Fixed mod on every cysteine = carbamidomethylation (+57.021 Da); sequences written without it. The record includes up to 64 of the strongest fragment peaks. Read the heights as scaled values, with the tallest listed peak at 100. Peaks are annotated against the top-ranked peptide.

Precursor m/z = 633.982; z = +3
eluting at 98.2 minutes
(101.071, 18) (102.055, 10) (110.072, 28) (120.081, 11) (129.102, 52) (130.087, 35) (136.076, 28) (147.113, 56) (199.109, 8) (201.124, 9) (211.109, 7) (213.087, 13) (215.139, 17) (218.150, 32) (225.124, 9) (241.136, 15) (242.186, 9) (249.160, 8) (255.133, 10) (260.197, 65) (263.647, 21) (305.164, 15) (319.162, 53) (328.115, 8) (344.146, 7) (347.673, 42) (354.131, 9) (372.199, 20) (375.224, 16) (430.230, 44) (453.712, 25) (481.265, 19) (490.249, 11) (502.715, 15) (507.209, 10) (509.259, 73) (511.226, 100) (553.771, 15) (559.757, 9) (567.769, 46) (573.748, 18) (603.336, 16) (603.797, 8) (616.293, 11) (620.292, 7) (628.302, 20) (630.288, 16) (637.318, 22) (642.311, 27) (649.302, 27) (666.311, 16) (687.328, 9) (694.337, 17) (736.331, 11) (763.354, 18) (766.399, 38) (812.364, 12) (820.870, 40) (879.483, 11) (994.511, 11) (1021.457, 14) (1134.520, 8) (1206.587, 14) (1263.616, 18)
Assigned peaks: {"101.071": "imm(Q)", "110.072": "imm(H)", "129.102": "y1-H2O", "130.087": "y1-NH3", "136.076": "imm(Y)", "147.113": "y1", "213.087": "PD internal", "242.186": "y2-H2O", "255.133": "b4^2", "260.197": "y2", "319.162": "b5^2", "328.115": "PDD internal", "344.146": "DDI internal", "347.673": "b6^2", "372.199": "b3", "375.224": "y3", "453.712": "b8^2", "481.265": "a4", "490.249": "y4", "502.715": "b9-NH3^2", "507.209": "DDIY internal", "509.259": "b4", "511.226": "b9^2", "567.769": "b10^2", "603.336": "y5", "603.797": "y10^2", "620.292": "b5-NH3", "628.302": "parent-NH3^3", "637.318": "b5", "649.302": "b11^2", "687.328": "y12-H2O^2", "694.337": "b6", "763.354": "b13^2", "766.399": "y6", "820.870": "b14^2", "879.483": "y7", "994.511": "y8", "1134.520": "b10", "1206.587": "y10", "1263.616": "y11"}
Top hit: RSQHQGPDDIYLDDLK
Conf.: 0.99
Modified residues: none; Monoisotopic mass: 1898.9123 Da; Residues whose order the peaks leave open: R1-Q3, P7-D8

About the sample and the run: The material is from Homo sapiens. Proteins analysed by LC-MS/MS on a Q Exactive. Conditions of this sample: method: Q Exactive, LC-MS/MS. The peptides result from digestion with trypsin. Fragmentation was done with HCD.